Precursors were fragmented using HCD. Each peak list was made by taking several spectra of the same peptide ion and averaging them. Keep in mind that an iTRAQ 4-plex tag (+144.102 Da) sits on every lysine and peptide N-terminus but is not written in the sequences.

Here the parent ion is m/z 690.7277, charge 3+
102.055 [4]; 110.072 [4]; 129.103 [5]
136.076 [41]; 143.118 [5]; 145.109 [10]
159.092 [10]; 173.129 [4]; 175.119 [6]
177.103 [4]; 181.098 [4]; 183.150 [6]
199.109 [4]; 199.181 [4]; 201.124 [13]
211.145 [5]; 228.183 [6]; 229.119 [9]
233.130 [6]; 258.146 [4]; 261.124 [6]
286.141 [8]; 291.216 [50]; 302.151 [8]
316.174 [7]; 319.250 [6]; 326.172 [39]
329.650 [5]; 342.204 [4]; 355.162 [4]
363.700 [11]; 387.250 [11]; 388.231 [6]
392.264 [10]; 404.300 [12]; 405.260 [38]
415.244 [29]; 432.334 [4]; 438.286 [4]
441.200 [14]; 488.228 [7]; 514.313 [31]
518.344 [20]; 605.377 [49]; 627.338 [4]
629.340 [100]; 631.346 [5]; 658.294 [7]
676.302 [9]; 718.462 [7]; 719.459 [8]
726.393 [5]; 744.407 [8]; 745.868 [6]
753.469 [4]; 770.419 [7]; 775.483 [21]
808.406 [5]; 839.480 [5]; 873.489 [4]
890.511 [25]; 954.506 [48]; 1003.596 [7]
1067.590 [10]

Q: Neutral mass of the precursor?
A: By the relation M = (m/z − 1.00728) × 3, M is 2069.161 Da.

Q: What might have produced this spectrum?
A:
* GNVVDPLDIIDGISLNK, 99%

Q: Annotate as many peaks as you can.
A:
tag ion 145.11
internal IS-28 173.13
internal PL-28 183.15
internal IS 201.12
internal PL 211.15
internal LD 229.12
internal GIS 258.15
internal IDG 286.14
y1 291.22
b2 316.17
internal DPL 326.17
internal LDI 342.20
a3 387.25
y2 405.26
b3 415.24
internal DPLD 441.20
b4 514.31
y3 518.34
y4 605.38
b5 629.34
y5 718.46
b6 726.39
y6 775.48
b7 839.48
y7-17 873.49
y7 890.51
b8 954.51
y8 1003.60
b9 1067.59

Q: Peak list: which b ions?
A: b2, b3, b4, b5, b6, b7, b8 and b9.

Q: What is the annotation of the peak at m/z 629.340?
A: The signal at m/z 629.340 corresponds to b5, namely the first 5 residues (GNVVD), charge 1+.

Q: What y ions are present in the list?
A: y1, y2, y3, y4, y5, y6, y7 and y8.